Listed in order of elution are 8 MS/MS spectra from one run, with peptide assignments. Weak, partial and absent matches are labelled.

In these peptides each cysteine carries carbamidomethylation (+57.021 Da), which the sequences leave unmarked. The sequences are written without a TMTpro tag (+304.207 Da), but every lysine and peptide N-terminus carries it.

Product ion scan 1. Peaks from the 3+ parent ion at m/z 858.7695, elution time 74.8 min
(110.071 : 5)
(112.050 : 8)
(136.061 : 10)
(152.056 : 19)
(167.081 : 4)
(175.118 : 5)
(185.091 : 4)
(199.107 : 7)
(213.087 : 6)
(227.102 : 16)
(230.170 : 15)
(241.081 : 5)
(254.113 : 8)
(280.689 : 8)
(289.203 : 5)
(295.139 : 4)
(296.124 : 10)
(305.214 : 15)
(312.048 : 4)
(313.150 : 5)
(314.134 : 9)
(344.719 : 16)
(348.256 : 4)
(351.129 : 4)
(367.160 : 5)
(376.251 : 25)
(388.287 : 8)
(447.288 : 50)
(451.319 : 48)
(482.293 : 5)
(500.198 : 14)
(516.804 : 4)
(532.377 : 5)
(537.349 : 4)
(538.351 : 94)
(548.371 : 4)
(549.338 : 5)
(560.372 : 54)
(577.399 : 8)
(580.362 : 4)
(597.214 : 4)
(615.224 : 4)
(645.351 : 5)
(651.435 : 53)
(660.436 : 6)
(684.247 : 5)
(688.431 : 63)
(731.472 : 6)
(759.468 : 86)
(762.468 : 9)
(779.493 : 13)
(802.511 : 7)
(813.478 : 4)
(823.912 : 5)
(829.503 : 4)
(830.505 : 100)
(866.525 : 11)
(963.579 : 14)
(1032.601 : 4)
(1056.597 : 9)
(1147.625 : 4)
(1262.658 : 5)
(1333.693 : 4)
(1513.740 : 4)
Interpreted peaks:
451.319 → y1 +K
538.351 → y2 +S
651.435 → y3 +L
779.493 → y4 +Q
866.525 → y5 +S
963.579 → y6 +P
482.293 → y6^2
376.251 → b1 +A
447.288 → b2 +A
560.372 → b3 +L
688.431 → b4 +Q
759.468 → b5 +A
830.505 → b6 +A
1056.597 → b8 +PE
762.468 → y4-NH3
1032.601 → y7-H3PO4
516.804 → y7-H3PO4^2
1147.625 → y8-H3PO4
1262.658 → y9-H3PO4
1333.693 → y10-H3PO4
823.912 → y13-H3PO4^2
813.478 → b6-NH3
1513.740 → b13-H3PO4
348.256 → a1
532.377 → a3
660.436 → a4
731.472 → a5
802.511 → a6
167.081 → internal-PS-H2O
185.091 → internal-PS
199.107 → internal-PE-CO
227.102 → internal-PE
295.139 → internal-PSQ-H2O
296.124 → internal-PES-H2O
313.150 → internal-PSQ
314.134 → internal-PES
500.198 → internal-PESAD
615.224 → internal-PESADD
305.214 → cleaved tag
Matches:
1) AALQAAPESADDS[Phospho]PSQLSK [99%]
PTMs: phosphorylation on S13; Precursor mass error: -0.2 ppm; Order taken from the database: P7-E8, S9-S13

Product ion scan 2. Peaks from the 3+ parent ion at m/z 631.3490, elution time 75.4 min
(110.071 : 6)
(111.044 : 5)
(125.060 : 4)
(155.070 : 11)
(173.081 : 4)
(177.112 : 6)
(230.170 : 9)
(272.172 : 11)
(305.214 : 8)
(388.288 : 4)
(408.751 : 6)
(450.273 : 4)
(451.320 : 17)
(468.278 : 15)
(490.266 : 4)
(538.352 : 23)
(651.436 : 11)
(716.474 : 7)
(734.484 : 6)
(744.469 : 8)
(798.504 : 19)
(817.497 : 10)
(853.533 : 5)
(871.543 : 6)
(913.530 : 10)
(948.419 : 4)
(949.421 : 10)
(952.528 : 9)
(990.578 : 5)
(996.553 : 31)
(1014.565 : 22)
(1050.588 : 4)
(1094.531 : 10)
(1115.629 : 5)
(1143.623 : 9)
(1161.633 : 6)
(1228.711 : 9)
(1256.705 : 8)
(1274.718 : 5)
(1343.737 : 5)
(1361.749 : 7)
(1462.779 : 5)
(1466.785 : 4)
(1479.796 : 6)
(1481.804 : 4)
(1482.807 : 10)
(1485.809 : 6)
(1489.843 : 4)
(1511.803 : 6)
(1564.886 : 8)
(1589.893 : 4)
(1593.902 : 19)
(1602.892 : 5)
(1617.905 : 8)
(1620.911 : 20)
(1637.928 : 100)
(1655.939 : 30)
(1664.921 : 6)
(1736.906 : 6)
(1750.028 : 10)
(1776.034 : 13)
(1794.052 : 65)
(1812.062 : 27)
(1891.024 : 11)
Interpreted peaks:
451.320 → y1 +K
538.352 → y2 +S
651.436 → y3 +L
798.504 → y4 +F
913.530 → y5 +D
1050.588 → y6 +H
1094.531 → b6
744.469 → b4-H3PO4
996.553 → b6-H3PO4
1143.623 → b7-H3PO4
1256.705 → b8-H3PO4
1343.737 → b9-H3PO4
110.071 → Imm-H
305.214 → cleaved tag
Matches:
1) RTS[Phospho]IHDFLSK [50%]
2) RT[Phospho]SIHDFLSK [50%]
Localization is not certain.

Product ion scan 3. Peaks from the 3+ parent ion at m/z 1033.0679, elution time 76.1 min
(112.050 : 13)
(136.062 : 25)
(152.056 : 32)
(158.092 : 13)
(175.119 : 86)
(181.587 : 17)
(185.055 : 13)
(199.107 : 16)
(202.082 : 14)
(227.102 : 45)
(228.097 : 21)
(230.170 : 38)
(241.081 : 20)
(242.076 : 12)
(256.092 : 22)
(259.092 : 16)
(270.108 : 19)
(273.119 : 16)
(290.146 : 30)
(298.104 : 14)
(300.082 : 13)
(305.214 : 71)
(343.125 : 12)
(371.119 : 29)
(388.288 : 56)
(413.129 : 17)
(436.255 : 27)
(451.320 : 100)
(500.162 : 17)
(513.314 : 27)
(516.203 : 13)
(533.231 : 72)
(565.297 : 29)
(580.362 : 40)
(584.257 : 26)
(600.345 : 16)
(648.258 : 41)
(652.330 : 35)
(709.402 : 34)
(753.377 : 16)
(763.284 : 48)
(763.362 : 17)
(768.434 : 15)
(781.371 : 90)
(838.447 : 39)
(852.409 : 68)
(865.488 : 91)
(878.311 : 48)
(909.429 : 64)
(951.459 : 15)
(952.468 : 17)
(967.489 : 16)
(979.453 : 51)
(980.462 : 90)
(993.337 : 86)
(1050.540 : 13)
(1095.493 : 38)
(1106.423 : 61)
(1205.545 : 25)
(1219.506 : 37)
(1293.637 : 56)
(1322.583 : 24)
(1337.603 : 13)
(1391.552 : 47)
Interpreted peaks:
175.119 → y1 +R
290.146 → y2 +D
533.231 → y4 +NE
648.258 → y5 +D
763.284 → y6 +D
878.311 → y7 +D
993.337 → y8 +D
1106.423 → y9 +L
1219.506 → y10 +L
1391.552 → y12 +GD
436.255 → b1 +M
565.297 → b2 +E
652.330 → b3 +S
781.371 → b4 +E
852.409 → b5 +A
909.429 → b6 +G
980.462 → b7 +A
1095.493 → b8 +D
158.092 → y1-NH3
273.119 → y2-NH3
516.203 → y4-NH3
763.362 → b4-H2O
753.377 → a4
952.468 → a7
241.081 → internal-EE-H2O
259.092 → internal-EE
305.214 → cleaved tag
Matches:
1) MESEAGADDS[Phospho]AEEGDLLDDDDNEDR [99%]
PTMs: phosphorylation on S10; Precursor mass error: -0.5 ppm; Order taken from the database: D9-E13, G14-D15, N22-E23

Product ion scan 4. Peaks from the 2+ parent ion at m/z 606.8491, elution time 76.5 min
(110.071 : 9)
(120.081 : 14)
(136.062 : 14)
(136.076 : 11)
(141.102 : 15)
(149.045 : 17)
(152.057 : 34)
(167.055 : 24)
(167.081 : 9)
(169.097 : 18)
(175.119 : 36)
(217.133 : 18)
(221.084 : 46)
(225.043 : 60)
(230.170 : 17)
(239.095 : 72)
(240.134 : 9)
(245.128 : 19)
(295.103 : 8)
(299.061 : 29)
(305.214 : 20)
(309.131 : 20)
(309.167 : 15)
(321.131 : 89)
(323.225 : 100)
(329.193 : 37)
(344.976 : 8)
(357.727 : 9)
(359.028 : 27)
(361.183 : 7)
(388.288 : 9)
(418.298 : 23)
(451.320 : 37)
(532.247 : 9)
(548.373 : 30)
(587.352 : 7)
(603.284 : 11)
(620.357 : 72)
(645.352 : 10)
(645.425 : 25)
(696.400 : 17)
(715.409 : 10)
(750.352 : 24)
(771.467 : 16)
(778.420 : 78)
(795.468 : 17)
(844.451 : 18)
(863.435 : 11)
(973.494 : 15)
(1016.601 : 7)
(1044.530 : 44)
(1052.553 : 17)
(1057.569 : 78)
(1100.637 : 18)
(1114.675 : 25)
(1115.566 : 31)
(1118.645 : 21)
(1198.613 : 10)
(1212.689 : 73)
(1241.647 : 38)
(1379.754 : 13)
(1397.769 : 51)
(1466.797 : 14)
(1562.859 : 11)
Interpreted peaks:
175.119 → y1 +R
418.298 → b1 +I
548.373 → a3
1212.689 → precursor
136.076 → Imm-Y
305.214 → cleaved tag
Matches:
1) ISALEGYR [90%]
PTMs: only the fixed ones; Precursor mass error: +0.1 ppm; Order taken from the database: S2-Y7

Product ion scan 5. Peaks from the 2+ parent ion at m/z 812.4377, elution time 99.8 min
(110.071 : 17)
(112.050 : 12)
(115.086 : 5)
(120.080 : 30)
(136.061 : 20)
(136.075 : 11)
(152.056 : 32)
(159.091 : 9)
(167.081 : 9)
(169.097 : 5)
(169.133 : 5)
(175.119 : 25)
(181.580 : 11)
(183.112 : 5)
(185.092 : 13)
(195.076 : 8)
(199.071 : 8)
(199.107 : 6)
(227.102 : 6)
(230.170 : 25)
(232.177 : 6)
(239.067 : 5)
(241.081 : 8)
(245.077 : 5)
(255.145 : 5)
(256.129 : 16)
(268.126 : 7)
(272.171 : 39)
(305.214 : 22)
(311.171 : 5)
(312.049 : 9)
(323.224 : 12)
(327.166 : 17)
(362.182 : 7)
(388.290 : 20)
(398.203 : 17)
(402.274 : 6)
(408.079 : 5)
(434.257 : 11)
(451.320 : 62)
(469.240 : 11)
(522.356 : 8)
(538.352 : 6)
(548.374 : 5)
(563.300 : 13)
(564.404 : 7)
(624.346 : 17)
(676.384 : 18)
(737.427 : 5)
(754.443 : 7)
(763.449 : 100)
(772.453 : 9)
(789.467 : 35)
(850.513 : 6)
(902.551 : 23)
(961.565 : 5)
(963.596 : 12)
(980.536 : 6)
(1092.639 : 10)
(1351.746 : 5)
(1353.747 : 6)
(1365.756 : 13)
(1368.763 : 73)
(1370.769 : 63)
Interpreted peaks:
175.119 → y1 +R
272.171 → y2 +P
434.257 → b1 +E
563.300 → b2 +E
676.384 → b3 +L
789.467 → b4 +L
902.551 → b5 +L
255.145 → y2-NH3
624.346 → y6-H3PO4
737.427 → y7-H3PO4
850.513 → y8-H3PO4
963.596 → y9-H3PO4
1092.639 → y10-H3PO4
763.449 → precursor-H3PO4^2
305.214 → cleaved tag
Matches:
1) EELLLPSVS[Phospho]PR [90%]
2) EELLLPS[Phospho]VSPR [10%]
Localization is not certain.
PTMs: phosphorylation on S9; Precursor mass error: +0.2 ppm; Order taken from the database: P6-S9

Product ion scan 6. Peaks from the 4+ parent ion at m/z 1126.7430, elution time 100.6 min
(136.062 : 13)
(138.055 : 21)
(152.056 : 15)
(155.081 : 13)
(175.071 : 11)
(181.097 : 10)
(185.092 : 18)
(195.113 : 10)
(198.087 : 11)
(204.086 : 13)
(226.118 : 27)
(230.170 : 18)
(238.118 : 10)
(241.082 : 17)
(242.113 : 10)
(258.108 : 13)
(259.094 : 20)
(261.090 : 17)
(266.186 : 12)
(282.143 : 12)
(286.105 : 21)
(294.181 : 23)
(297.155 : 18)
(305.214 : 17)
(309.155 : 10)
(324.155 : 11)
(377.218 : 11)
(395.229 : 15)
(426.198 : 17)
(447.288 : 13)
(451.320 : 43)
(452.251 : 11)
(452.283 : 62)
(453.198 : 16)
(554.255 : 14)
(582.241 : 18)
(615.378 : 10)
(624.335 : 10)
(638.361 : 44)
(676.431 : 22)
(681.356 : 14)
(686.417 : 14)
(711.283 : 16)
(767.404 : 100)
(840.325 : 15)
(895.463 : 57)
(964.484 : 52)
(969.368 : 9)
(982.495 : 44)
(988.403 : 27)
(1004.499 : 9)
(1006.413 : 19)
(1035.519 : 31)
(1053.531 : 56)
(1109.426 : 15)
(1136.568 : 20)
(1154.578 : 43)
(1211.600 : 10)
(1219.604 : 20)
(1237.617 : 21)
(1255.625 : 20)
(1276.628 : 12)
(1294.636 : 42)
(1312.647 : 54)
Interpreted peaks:
1006.413 → y10
452.283 → b1 +F
638.361 → b2 +W
767.404 → b3 +E
895.463 → b4 +Q
982.495 → b5 +S
1053.531 → b6 +A
1154.578 → b7 +T
1255.625 → b8 +T
1312.647 → b9 +G
175.071 → y2-H2O
988.403 → y10-H2O
964.484 → b5-H2O
1035.519 → b6-H2O
1136.568 → b7-H2O
1237.617 → b8-H2O
1294.636 → b9-H2O
155.081 → internal-GP
195.113 → internal-PP
226.118 → internal-PQ
241.082 → internal-EE-H2O
258.108 → internal-EQ
259.094 → internal-EE
261.090 → internal-ME
294.181 → internal-PPV
297.155 → internal-PQA
324.155 → internal-PPE
395.229 → internal-PPVT
426.198 → internal-PQAE
453.198 → internal-PPEE
554.255 → internal-PQAEGA
582.241 → internal-PPEEE
624.335 → internal-PPVTTQ
711.283 → internal-PPEEEE
305.214 → cleaved tag
Matches:
1) FWEQSATTGPPVTTQGPPEEEEEEGTPTT[Phospho]PQAEGAMESS [30%]
2) FWEQSATTGPPVTTQGPPEEEEEEGT[Phospho]PTTPQAEGAMESS [25%]
3) FWEQSATTGPPVTTQGPPEEEEEEGTPTTPQAEGAMESS[Phospho] [10%]
4) FWEQSATTGPPVTTQGPPEEEEEEGTPT[Phospho]TPQAEGAMESS [10%]
Localization is not certain.

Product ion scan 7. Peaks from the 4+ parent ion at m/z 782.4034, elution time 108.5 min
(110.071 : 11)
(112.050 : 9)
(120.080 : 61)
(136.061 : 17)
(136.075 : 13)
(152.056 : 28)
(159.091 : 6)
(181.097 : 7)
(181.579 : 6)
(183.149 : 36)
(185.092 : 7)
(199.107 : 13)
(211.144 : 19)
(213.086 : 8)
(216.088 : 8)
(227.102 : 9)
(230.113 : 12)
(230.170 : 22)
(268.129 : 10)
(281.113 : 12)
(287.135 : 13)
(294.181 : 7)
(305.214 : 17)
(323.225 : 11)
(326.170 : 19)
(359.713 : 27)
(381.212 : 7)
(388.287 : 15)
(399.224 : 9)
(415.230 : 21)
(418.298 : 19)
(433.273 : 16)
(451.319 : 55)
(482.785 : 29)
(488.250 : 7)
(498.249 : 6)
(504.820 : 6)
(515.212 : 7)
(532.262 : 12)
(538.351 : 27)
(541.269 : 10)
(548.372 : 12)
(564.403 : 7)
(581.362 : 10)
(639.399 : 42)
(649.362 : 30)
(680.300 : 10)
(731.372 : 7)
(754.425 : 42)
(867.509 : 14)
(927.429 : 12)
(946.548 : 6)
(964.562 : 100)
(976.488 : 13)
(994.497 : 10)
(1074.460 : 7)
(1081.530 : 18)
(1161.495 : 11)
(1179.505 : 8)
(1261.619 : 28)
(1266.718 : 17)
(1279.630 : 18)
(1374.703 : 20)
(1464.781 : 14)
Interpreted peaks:
451.319 → y1 +K
538.351 → y2 +S
639.399 → y3 +T
754.425 → y4 +D
867.509 → y5 +L
964.562 → y6 +P
482.785 → y6^2
433.273 → b1 +Q
1179.505 → b7
946.548 → y6-H2O
649.362 → b3-H3PO4
927.429 → b5-H2O
994.497 → b6-H3PO4
1074.460 → b6-H2O
1081.530 → b7-H3PO4
1161.495 → b7-H2O
1279.630 → b9-H3PO4
181.097 → internal-PT-H2O
183.149 → internal-PL-CO
185.092 → internal-SP
199.107 → internal-PT
211.144 → internal-PL
230.113 → internal-TQ
287.135 → internal-TQG
326.170 → internal-PLD
399.224 → internal-SPTL
120.080 → Imm-F
305.214 → cleaved tag
Matches:
1) QFS[Phospho]PTM[Oxidation]SPTLSSITQGVPLDTSK [99%]
PTMs: phosphorylation on S3 and oxidation on M6; Precursor mass error: -0.3 ppm; Order taken from the database: F2-S7, P8-V17

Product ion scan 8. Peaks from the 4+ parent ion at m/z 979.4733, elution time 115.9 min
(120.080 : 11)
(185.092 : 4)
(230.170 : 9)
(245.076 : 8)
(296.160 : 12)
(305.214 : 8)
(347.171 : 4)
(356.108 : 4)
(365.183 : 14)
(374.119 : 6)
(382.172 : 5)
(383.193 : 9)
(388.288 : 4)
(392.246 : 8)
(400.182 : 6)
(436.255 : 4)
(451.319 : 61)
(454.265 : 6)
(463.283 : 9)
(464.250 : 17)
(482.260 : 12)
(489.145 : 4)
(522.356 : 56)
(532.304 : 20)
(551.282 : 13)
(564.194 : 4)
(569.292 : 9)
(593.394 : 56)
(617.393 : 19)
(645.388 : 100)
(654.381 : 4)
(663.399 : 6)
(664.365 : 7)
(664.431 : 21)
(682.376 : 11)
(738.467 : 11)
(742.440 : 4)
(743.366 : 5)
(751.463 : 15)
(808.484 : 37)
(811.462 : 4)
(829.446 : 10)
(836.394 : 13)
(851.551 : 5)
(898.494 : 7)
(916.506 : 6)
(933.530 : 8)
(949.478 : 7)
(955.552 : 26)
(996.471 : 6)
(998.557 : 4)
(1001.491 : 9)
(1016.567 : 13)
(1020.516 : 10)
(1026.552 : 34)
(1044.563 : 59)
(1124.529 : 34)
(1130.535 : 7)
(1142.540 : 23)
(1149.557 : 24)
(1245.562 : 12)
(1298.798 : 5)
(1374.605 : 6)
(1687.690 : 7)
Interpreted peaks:
451.319 → y1 +K
522.356 → y2 +A
593.394 → y3 +A
664.431 → y4 +A
751.463 → y5 +S
808.484 → y6 +G
955.552 → y7 +F
392.246 → b1 +S
463.283 → b2 +A
743.366 → b4 +S[Phospho]L
1142.540 → b8
532.304 → b3-H3PO4
645.388 → b4-H3PO4
742.440 → b5-H3PO4
916.506 → b7-H3PO4
996.471 → b7-H2O
1044.563 → b8-H3PO4
1124.529 → b8-H2O
185.092 → internal-PS
245.076 → internal-DE
296.160 → internal-PPT
356.108 → internal-EDE-H2O
374.119 → internal-EDE
383.193 → internal-PPTS
400.182 → internal-PSSQ
482.260 → internal-PPTSV
489.145 → internal-DEDE
569.292 → internal-PPTSVS
120.080 → Imm-F
305.214 → cleaved tag
Matches:
1) SAS[Phospho]LPSSQPPTSVSLFGDEDEEDSLFGSAAAK [85%]
PTMs: phosphorylation on S3; Precursor mass error: -0.1 ppm; Order taken from the database: S3-L4, P5-Q8, P9-L25

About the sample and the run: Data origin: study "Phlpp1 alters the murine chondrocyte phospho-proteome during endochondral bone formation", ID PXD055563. The sample was obtained from Mus musculus. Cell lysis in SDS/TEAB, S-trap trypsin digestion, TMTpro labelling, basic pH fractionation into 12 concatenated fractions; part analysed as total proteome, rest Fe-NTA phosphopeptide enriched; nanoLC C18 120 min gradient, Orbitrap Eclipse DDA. Experimental condition: material: chondrocytes; extract: phosphopeptide enriched (Fe-NTA); fraction: 06. The peptides come from proteins digested with trypsin.